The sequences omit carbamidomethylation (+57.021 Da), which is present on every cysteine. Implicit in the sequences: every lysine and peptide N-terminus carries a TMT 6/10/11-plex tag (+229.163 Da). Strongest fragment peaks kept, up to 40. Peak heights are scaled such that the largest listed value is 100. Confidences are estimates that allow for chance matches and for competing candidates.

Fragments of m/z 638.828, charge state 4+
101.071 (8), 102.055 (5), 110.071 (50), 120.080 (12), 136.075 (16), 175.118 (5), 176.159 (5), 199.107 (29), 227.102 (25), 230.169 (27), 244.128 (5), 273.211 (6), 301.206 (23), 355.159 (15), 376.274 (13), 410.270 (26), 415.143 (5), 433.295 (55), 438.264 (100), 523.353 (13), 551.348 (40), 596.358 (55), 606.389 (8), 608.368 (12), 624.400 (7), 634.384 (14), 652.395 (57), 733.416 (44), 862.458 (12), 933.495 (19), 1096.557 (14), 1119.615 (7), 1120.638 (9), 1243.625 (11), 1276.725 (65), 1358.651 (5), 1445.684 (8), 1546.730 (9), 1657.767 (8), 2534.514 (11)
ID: AHLTPEQTSDFYAEHYGK (confidence 0.99)
Theoretical neutral mass: 2551.2749 Da; Backbone bonds with an ion: 15 of 17; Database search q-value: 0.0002; Species: Nematostella vectensis
What each peak is:
101.071 8 Imm-Q
102.055 5 Imm-E
110.071 50 Imm-H
120.080 12 Imm-F
136.075 16 Imm-Y
175.118 5 n/a
176.159 5 n/a
199.107 29 internal TP
227.102 25 internal PE
230.169 27 whole tag
244.128 5 n/a
273.211 6 a(1)
301.206 23 b(1)
355.159 15 internal PEQ
376.274 13 y(1)
410.270 26 a(2)
415.143 5 n/a
433.295 55 y(2)
438.264 100 b(2)
523.353 13 a(3)
551.348 40 b(3)
596.358 55 y(3)
606.389 8 n/a
608.368 12 n/a
624.400 7 a(4)
634.384 14 b(4)-H2O
652.395 57 b(4)
733.416 44 y(4)
862.458 12 y(5)
933.495 19 y(6)
1096.557 14 y(7)
1119.615 7 n/a
1120.638 9 n/a
1243.625 11 y(8)
1276.725 65 n/a
1358.651 5 y(9)
1445.684 8 y(10)
1546.730 9 y(11)
1657.767 8 y(12)-NH3
2534.514 11 n/a

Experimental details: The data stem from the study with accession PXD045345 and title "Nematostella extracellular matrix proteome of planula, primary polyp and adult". This sample is of Nematostella vectensis origin. Digestion enzyme: trypsin. Instrument of acquisition: Q Exactive.